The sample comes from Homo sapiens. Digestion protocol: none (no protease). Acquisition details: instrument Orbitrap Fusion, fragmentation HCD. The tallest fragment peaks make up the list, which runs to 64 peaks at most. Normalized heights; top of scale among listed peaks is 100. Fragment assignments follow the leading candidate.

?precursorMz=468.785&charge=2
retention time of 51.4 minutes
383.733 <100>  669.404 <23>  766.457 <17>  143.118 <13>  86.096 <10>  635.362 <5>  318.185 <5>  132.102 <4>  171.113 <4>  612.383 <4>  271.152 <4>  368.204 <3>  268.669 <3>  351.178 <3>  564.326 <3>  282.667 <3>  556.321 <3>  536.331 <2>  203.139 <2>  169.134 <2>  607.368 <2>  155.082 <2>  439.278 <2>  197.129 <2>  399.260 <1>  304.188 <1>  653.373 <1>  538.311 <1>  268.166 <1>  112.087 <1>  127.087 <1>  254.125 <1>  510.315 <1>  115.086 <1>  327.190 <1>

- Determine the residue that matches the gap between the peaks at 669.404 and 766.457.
  It works out to 97.053, which fits proline (P) (residue mass 97.053).

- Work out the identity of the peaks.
  imm. L/I 86.096; imm. R-17 112.087; int. PG-28 127.087; y1 132.102; a2 143.118; int. PG 155.082; int. PV-28 169.134; b2 171.113; int. PV 197.129; y2 203.139; b3 268.166; int. GGR 271.152; b7(2+) 318.185; int. PGGR 368.204; y8(2+) 383.733; y4 399.260; a6 510.315; b6 538.311; int. PGGRPV 564.326; a7 607.368; y6 612.383; b7 635.362; y7 669.404; y8 766.457

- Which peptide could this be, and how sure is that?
  GLPGGRPVAL [confident]

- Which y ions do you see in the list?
  y1, y2, y4, y6, y7 and y8.

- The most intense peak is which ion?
  At m/z 383.733: y8(2+), corresponding to the last 8 residues (PGGRPVAL), charge 2+.